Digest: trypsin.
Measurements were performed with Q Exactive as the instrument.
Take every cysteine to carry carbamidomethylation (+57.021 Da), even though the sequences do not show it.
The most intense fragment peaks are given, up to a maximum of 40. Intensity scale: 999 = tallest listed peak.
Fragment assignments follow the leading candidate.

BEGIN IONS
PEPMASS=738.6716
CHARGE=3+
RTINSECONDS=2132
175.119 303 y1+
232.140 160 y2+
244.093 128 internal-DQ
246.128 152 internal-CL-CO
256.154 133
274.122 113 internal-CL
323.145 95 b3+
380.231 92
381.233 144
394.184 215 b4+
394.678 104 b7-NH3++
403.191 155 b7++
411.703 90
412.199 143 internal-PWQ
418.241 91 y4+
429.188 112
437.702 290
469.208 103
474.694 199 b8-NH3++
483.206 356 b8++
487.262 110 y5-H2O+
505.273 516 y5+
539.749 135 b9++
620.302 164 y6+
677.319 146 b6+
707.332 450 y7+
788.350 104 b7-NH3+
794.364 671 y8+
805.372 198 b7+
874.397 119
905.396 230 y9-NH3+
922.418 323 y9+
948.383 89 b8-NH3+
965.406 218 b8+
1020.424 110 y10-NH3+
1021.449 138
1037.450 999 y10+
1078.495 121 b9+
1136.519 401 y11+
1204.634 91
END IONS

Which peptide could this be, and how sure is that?
QGHAPWQCLVDQSSDSSVGR
Match probability: 0.98

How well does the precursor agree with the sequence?
m/z (calc) = 738.6713; error = +0.4 ppm.

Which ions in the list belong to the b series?
b3, b4, b6, b7, b8 and b9.